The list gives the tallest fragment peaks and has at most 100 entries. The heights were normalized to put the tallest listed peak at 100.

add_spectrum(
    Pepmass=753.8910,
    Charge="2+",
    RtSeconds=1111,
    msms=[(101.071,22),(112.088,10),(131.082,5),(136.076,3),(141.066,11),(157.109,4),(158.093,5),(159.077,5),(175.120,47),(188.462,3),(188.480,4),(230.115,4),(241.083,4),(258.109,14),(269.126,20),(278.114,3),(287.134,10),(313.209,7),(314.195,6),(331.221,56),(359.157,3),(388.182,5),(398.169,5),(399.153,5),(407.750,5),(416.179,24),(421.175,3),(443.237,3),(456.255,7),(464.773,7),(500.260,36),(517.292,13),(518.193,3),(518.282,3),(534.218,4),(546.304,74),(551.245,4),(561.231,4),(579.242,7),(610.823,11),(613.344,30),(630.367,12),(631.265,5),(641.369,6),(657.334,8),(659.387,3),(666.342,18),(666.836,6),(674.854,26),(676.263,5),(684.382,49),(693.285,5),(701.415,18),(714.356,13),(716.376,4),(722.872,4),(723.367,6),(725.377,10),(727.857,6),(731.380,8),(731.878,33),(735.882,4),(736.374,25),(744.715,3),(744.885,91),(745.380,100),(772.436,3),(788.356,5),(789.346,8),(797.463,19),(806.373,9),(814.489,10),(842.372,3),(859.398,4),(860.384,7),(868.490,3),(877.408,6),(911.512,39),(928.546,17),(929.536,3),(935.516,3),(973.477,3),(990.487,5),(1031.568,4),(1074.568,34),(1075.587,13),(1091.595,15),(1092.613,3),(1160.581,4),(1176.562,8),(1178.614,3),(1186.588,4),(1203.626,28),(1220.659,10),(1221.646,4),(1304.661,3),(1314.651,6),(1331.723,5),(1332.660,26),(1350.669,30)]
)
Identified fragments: 175.120 y1, 331.221 y2, 517.292 y4, 630.367 y5, 701.415 y6, 814.489 y7, 407.750 y7(2+), 928.546 y8, 464.773 y8(2+), 1091.595 y9, 546.304 y9(2+), 1220.659 y10, 610.823 y10(2+), 674.854 y11(2+), 725.377 y12(2+), 159.077 b2, 287.134 b3, 416.179 b4, 579.242 b5, 693.285 b6, 806.373 b7, 877.408 b8, 990.487 b9, 1176.562 b11, 1332.660 b12, 666.836 b12(2+), 157.109 y1-H2O, 158.093 y1-NH3, 313.209 y2-H2O, 314.195 y2-NH3, 443.237 y3-NH3, 500.260 y4-NH3, 613.344 y5-NH3, 684.382 y6-NH3, 797.463 y7-NH3, 911.512 y8-NH3, 456.255 y8-NH3(2+), 1074.568 y9-NH3, 1203.626 y10-NH3, 666.342 y11-NH3(2+), 716.376 y12-H2O(2+), 141.066 b2-H2O, 269.126 b3-H2O, 398.169 b4-H2O, 399.153 b4-NH3, 561.231 b5-H2O, 676.263 b6-NH3, 788.356 b7-H2O, 789.346 b7-NH3, 859.398 b8-H2O, 860.384 b8-NH3, 973.477 b9-NH3, 1314.651 b12-H2O, 131.082 a2, 388.182 a4, 551.245 a5, 1304.661 a12, 744.885 parent-H2O(2+), 745.380 parent-NH3(2+), 230.115 int(TQ), 258.109 int(QE), 278.114 int(YN), 359.157 int(TQE), 421.175 int(QEY), 101.071 Imm-Q, 112.088 Imm-R-NH3, 136.076 Imm-Y
Leading candidate: GTQEYNLALGERR
Estimated confidence: firm
Could also be: none in contention
Mods: none | Elemental formula: C63H103N21O22 | Calculated monoisotopic mass: 1505.7587 Da | Cleavages seen: 11 of 12 | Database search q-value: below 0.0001

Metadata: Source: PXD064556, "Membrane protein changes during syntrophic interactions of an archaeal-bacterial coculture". Species in the dataset: Nitratidesulfovibrio vulgaris str. Hildenborough and Methanococcus maripaludis S2. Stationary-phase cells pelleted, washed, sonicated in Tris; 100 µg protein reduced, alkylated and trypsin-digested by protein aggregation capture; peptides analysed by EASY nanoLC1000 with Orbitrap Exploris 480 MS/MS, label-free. The peptides result from digestion with trypsin. The mass spectrometer used was Orbitrap Exploris 480, with HCD as the fragmentation method.